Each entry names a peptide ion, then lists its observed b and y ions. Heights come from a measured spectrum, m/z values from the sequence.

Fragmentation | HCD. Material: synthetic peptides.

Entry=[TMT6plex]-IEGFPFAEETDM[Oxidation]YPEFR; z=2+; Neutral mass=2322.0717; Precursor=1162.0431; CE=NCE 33
Product m/z | Abund | Annotation
--- | --- | ---
175.1190 | 14 | y1
322.1874 | 43 | y2
343.2543 | 43 | b1
451.2299 | 2 | y3
472.2969 | 51 | b2
529.3184 | 43 | b3
548.2827 | 26 | y4
676.3867 | 100 | b4
711.3461 | 12 | y5
773.4395 | 9 | b5
824.3534 | 2 | y13^2
858.3815 | 27 | y6
920.5079 | 15 | b6
973.4084 | 2 | y7
991.5450 | 14 | b7
1074.4561 | 4 | y8
1120.5876 | 13 | b8
1203.4987 | 3 | y9
1249.6302 | 7 | b9
1350.6779 | 3 | b10
1403.5784 | 2 | y11
1465.7048 | 16 | b11
1550.6467 | 2 | y12
1612.7402 | 2 | b12
1647.6996 | 8 | y13
1851.7894 | 2 | y15

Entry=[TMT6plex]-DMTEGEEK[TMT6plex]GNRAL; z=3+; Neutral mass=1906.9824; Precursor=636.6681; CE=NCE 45
Product m/z | Abund | Annotation
--- | --- | ---
132.1019 | 12 | y1
203.1390 | 4 | y2
345.1971 | 100 | b1
359.2401 | 5 | y3
444.2849 | 12 | y6^2
476.2376 | 37 | b2
508.8062 | 8 | y7^2
530.3045 | 13 | y5
577.2853 | 32 | b3
601.8382 | 13 | y9^2
666.3595 | 5 | y10^2
689.8499 | 12 | b8^2
706.3279 | 24 | b4
763.3494 | 22 | b5
775.3821 | 11 | b10^2
782.4036 | 17 | y12^2
892.3920 | 20 | b6
1021.4346 | 16 | b7

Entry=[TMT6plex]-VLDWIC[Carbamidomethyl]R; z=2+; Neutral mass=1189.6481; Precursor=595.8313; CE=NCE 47
Product m/z | Abund | Annotation
--- | --- | ---
175.1190 | 38 | y1
329.2386 | 28 | b1
335.1496 | 10 | y2
442.3227 | 12 | b2
448.2337 | 5 | y3
557.3496 | 100 | b3
634.3130 | 42 | y4
743.4290 | 10 | b4
749.3399 | 3 | y5
862.4240 | 3 | y6

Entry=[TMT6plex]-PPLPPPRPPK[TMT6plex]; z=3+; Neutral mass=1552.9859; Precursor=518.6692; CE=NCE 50
Product m/z | Abund | Annotation
--- | --- | ---
237.1679 | 4 | y2^2
285.6943 | 8 | y3^2
327.2230 | 23 | b1
376.2757 | 100 | y1
424.2757 | 8 | b2
460.7976 | 9 | y6^2
473.3285 | 70 | y2
537.3598 | 94 | b3
570.3813 | 86 | y3
614.3924 | 4 | y9^2
726.4824 | 3 | y4
823.5352 | 7 | y5
920.5879 | 15 | y6
1017.6407 | 29 | y7
1130.7247 | 4 | y8
1227.7775 | 14 | y9

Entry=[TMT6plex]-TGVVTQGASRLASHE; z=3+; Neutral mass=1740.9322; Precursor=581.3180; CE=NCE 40
Product m/z | Abund | Annotation
--- | --- | ---
148.0604 | 15 | y1
285.1194 | 65 | y2
331.2179 | 33 | b1
372.1514 | 42 | y3
388.2393 | 25 | b2
443.1885 | 6 | y4
487.3078 | 100 | b3
586.3762 | 49 | b4
593.8407 | 17 | b10^2
650.3828 | 14 | b11^2
685.9013 | 23 | b12^2
687.4238 | 15 | b5
729.4173 | 47 | b13^2
797.9468 | 4 | b14^2
799.4057 | 5 | y7
815.4824 | 4 | b6
870.4428 | 4 | y8
927.4643 | 26 | y9
1055.5228 | 7 | y10
1156.5706 | 4 | y11

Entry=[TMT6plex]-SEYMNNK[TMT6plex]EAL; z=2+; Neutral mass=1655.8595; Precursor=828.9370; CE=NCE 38
Product m/z | Abund | Annotation
--- | --- | ---
317.2022 | 40 | b1
446.2448 | 90 | b2
609.3082 | 67 | b3
663.3499 | 37 | b7^2
689.4395 | 24 | y4
727.8712 | 100 | b8^2
740.3486 | 37 | b4
763.3897 | 44 | b9^2
803.4824 | 18 | y5
854.3915 | 35 | b5
917.5254 | 25 | y6
968.4345 | 32 | b6
1048.5658 | 26 | y7
1211.6292 | 18 | y8

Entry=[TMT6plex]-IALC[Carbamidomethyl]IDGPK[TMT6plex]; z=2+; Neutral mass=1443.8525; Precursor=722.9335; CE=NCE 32
Product m/z | Abund | Annotation
--- | --- | ---
343.2543 | 28 | b1
376.2757 | 11 | y1
414.2914 | 29 | b2
473.3285 | 12 | y2
527.3754 | 19 | b3
530.3500 | 100 | y3
645.3769 | 15 | y4
687.4061 | 17 | b4
758.4610 | 8 | y5
800.4902 | 7 | b5
915.5171 | 56 | b6
918.4916 | 14 | y6
972.5386 | 6 | b7
1031.5757 | 10 | y7
1102.6128 | 19 | y8

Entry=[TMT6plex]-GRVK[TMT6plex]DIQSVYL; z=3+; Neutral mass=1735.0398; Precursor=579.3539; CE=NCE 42
Product m/z | Abund | Annotation
--- | --- | ---
132.1019 | 24 | y1
222.1500 | 8 | b2^2
287.1917 | 3 | b1
295.1652 | 47 | y2
443.2928 | 6 | b2
450.3132 | 5 | b4^2
507.8267 | 100 | b5^2
564.3687 | 24 | b6^2
628.3979 | 60 | b7^2
671.9140 | 48 | b8^2
721.4482 | 8 | b9^2
1014.6461 | 2 | b5